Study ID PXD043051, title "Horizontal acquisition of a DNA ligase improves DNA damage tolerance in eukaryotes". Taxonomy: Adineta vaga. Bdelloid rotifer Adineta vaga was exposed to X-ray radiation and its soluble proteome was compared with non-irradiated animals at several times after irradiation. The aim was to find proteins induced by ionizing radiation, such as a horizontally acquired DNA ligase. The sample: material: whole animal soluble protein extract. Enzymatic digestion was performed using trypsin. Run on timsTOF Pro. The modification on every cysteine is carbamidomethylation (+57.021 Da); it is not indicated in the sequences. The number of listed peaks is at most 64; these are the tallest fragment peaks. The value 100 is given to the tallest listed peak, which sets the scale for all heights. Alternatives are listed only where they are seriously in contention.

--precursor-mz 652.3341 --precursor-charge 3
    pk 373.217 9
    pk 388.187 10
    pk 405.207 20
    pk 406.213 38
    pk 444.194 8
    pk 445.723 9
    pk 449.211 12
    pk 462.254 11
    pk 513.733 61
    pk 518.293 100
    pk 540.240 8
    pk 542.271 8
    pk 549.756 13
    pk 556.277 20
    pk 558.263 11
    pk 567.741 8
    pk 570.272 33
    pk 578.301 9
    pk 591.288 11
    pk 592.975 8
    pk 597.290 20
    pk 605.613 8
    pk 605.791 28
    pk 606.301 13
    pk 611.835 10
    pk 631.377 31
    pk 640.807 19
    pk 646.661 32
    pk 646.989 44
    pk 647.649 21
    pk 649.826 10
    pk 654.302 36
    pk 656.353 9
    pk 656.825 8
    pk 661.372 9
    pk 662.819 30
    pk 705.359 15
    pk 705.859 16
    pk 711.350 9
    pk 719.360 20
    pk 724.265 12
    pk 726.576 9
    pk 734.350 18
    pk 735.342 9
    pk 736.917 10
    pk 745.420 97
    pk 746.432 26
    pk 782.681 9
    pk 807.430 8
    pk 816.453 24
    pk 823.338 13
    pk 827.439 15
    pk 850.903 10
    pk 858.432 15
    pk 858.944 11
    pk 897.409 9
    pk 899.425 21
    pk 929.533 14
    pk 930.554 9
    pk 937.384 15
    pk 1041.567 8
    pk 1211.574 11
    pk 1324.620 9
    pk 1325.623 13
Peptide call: [-18.0106]-EKEDLHYELANIITER
Certainty: toss-up
Identified fragments:
mz,ion
405.21,y3
518.29,y4
631.38,y5
745.42,y6
373.22,y6²⁺
816.45,y7
929.53,y8
858.43,y14²⁺
597.29,b5
734.35,b6
897.41,b7
449.21,b7²⁺
513.73,b8²⁺
570.27,b9²⁺
605.79,b10²⁺
1324.62,b11
662.82,b11²⁺
719.36,b12²⁺
388.19,y3-NH3
1041.57,y9-NH3
654.30,b11-NH3²⁺
646.66,precursor-NH3³⁺
1325.62,b11 isotope